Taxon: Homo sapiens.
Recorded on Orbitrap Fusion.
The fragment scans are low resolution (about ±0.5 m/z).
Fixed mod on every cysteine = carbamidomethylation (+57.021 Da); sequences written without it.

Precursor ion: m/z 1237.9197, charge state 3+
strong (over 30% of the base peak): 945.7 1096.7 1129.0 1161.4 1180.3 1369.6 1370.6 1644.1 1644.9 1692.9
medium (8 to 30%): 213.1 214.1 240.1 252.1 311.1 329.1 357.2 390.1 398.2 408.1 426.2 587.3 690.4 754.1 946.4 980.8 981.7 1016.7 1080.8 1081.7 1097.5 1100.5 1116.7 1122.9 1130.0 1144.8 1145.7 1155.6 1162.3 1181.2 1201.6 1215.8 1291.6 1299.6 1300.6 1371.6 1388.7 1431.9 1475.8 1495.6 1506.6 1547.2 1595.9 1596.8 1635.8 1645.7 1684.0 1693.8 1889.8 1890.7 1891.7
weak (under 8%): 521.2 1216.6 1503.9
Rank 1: no confident match
Measured neutral mass: 3710.737 Da